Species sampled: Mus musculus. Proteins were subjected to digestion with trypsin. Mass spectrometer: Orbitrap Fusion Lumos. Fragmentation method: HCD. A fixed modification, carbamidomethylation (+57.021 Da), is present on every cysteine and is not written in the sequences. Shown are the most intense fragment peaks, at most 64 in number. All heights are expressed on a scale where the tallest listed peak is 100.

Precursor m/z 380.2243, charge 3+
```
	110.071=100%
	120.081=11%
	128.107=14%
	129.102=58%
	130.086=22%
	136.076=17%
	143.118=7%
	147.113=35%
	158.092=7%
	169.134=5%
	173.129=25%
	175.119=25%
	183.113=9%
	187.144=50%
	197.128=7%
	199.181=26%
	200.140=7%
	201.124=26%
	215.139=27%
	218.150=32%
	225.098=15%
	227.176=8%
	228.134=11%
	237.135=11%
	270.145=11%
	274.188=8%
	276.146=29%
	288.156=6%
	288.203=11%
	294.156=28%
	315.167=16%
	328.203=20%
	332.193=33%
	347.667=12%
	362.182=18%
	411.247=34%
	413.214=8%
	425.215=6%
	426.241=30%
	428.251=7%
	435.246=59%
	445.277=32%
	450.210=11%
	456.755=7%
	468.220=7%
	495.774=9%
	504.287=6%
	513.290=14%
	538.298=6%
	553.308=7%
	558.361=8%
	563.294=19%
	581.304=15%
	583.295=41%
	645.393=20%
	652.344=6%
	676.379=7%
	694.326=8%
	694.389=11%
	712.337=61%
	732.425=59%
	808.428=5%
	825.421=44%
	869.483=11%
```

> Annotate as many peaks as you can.
147.113  y1 +K
218.150  y2 +A
332.193  y3 +N
445.277  y4 +L
558.361  y5 +I
645.393  y6 +S
732.425  y7 +S
869.483  y8 +H
435.246  y8++
513.290  y10++ +GV
581.304  b6
694.389  b7 +I
129.102  y1-H2O
130.086  y1-NH3
200.140  y2-H2O
201.124  y2-NH3
315.167  y3-NH3
428.251  y4-NH3
426.241  y8-H2O++
504.287  y10-H2O++
563.294  b6-H2O
676.379  b7-H2O
143.118  a2
553.308  a6
199.181  internal IL-CO
225.098  internal HS
227.176  internal IL
228.134  internal LN
237.135  internal VH
270.145  internal SSI-H2O
288.156  internal SSI
294.156  internal GVH
425.215  internal HSSI
110.071  H immonium

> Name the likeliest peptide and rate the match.
LGVHSSILNAK, probability 99%